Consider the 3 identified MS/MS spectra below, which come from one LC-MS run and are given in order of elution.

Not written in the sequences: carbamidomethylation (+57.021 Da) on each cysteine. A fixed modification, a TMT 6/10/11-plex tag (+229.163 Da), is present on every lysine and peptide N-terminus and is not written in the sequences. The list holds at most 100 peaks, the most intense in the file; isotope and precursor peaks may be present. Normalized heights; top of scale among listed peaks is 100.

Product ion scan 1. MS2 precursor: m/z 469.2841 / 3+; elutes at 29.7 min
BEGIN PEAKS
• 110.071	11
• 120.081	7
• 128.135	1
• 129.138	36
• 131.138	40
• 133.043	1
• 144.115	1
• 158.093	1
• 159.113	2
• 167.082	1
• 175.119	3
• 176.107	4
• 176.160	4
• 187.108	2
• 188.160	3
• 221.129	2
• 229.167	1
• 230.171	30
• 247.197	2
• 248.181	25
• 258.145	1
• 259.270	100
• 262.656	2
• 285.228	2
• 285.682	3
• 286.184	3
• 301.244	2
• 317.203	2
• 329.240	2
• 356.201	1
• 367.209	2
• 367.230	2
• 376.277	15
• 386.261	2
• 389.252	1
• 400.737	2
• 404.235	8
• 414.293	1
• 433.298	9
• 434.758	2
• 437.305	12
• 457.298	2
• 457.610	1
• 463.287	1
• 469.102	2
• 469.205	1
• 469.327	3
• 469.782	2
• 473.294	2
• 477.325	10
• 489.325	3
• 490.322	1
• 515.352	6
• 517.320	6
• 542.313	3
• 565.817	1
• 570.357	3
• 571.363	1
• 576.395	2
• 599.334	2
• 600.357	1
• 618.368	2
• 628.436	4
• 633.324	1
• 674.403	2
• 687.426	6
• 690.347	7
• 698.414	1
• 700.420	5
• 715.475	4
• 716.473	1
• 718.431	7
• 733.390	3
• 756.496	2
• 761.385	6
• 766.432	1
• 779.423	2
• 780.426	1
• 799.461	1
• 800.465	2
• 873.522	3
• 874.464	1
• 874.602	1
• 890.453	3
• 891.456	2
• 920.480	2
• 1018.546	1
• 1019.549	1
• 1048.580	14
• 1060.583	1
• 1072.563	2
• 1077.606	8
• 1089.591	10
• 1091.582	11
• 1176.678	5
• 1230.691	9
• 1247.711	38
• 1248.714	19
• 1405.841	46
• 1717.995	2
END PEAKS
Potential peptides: {"VGSCGAIRK": "90%"}
Protein: Purine nucleoside phosphorylase DeoD-type (deoD, O34925)
Ion assignments:
376.277,y1
1077.606,y8
329.240,b1
386.261,b2
473.294,b3
633.324,b4
690.347,b5
761.385,b6
874.464,b7
515.352,y2-NH3
628.436,y3-NH3
756.496,y5-NH3
1060.583,y8-NH3
301.244,a1
733.390,a6
1405.841,precursor
133.043,imm C(cam)
230.171,whole tag
128.135,reporter ion
129.138,reporter ion
131.138,reporter ion

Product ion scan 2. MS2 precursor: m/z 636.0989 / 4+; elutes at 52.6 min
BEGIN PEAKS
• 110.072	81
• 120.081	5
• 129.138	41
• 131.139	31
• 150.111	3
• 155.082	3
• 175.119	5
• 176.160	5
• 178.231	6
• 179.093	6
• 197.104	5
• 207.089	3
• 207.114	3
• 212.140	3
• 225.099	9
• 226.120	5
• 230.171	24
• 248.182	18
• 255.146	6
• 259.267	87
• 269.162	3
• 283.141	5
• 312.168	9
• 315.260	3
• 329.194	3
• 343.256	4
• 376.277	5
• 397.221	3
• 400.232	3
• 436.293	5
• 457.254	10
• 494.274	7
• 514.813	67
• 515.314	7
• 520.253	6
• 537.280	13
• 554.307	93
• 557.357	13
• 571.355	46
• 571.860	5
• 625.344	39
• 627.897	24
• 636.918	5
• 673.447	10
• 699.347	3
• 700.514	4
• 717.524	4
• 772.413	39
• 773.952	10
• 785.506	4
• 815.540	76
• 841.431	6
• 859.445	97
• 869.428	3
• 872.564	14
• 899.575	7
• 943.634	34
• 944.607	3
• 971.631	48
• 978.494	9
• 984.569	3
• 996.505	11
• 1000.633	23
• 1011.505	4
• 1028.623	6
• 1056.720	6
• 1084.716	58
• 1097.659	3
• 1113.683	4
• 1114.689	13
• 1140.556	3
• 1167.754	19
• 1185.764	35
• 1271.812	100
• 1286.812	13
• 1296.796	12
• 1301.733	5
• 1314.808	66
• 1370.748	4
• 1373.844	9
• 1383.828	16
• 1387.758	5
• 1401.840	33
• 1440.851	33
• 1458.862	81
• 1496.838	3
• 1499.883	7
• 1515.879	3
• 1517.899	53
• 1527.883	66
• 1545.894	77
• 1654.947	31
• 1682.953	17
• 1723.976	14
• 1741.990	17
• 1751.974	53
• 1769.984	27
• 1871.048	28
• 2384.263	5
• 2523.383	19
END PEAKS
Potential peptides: {"LKDGVLTESGSHSFAPGAGPR": "99%"}
Protein: 6-phosphogluconolactonase (pgl, O34499)
Ion assignments:
175.119,y1
329.194,y3
400.232,y4
457.254,y5
554.307,y6
625.344,y7
772.413,y8
859.445,y9
996.505,y10
1140.556,y12
343.256,b1
700.514,b2
815.540,b3
872.564,b4
971.631,b5
1084.716,b6
1185.764,b7
1314.808,b8
1401.840,b9
1458.862,b10
1545.894,b11
1682.953,b12
1769.984,b13
255.146,y2-NH3
312.168,y3-NH3
537.280,y6-NH3
841.431,y9-H2O
978.494,y10-H2O
1167.754,b7-H2O
1296.796,b8-H2O
1383.828,b9-H2O
1440.851,b10-H2O
1527.883,b11-H2O
1751.974,b13-H2O
315.260,a1
943.634,a5
1056.720,a6
1286.812,a8
1373.844,a9
1517.899,a11
1654.947,a12
1741.990,a13
155.082,PG internal
197.104,SH-CO internal
207.089,SH-H2O internal
225.099,SH internal
226.120,APG internal
283.141,PGAG internal
110.072,imm H
120.081,imm F
230.171,whole tag
129.138,reporter ion
131.139,reporter ion

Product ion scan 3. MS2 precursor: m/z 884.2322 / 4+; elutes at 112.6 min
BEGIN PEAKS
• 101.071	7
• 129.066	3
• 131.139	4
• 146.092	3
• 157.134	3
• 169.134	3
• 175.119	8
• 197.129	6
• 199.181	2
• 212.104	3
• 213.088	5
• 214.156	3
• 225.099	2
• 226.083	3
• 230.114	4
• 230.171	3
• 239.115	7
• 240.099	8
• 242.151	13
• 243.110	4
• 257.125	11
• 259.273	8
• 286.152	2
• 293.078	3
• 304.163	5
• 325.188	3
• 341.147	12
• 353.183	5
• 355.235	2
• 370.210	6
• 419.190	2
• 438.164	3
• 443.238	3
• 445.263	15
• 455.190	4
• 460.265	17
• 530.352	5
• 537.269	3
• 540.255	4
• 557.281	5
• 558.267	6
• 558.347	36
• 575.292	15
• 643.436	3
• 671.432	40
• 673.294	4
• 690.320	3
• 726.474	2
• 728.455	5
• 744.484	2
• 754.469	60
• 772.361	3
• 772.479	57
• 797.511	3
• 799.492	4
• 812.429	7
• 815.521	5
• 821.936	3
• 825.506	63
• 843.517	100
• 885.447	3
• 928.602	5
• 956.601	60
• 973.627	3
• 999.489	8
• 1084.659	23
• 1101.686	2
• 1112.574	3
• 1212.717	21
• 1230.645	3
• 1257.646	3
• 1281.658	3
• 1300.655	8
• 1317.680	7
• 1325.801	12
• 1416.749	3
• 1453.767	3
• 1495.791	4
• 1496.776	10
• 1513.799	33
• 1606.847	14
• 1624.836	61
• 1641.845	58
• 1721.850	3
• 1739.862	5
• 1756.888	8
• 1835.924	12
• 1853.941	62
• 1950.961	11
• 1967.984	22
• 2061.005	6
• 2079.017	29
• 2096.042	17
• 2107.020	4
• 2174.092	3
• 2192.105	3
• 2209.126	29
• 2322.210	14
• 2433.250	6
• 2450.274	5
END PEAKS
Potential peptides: {"SQLLTAIQQLIQNPDQPVSTINLVDDRER": "99%"}
Protein: Surfactin synthase subunit 3 (srfAC, Q08787)
Ion assignments:
175.119,y1
304.163,y2
460.265,y3
575.292,y4
690.320,y5
1230.645,y10
1317.680,y11
1416.749,y12
1513.799,y13
1756.888,y15
1853.941,y16
1967.984,y17
2096.042,y18
2209.126,y19
2322.210,y20
2450.274,y21
445.263,b2
558.347,b3
671.432,b4
772.479,b5
843.517,b6
956.601,b7
1084.659,b8
1212.717,b9
1325.801,b10
286.152,y2-H2O
443.238,y3-NH3
557.281,y4-H2O
558.267,y4-NH3
673.294,y5-NH3
772.361,y6-NH3
999.489,y8-NH3
1112.574,y9-NH3
1300.655,y11-NH3
1495.791,y13-H2O
1496.776,y13-NH3
1624.836,y14-NH3
812.429,y14-H2O^2+
1739.862,y15-NH3
1835.924,y16-H2O
1950.961,y17-NH3
2079.017,y18-NH3
2192.105,y19-NH3
2433.250,y21-NH3
754.469,b5-H2O
825.506,b6-H2O
530.352,a3
643.436,a4
744.484,a5
815.521,a6
928.602,a7
169.134,PV-CO internal
197.129,PV internal
212.104,NP internal
213.088,PD internal
214.156,QL-CO internal
242.151,QL internal
243.110,QN internal
257.125,QQ internal
325.188,QPV internal
341.147,PDQ internal
355.235,QLL internal
370.210,IQQ internal
455.190,QNPD internal
537.269,PDQPV internal
101.071,imm Q
230.171,whole tag
131.139,reporter ion

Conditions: Sample organism: Bacillus subtilis PY79. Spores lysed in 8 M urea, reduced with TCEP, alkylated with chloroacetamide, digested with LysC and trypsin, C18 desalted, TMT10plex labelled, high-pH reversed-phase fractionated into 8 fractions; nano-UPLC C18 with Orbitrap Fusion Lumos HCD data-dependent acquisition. Sample conditions: strain: PY79; material: mature spores; extract: high pH reversed-phase peptide fraction; fraction: 7. Protein cleavage by trypsin.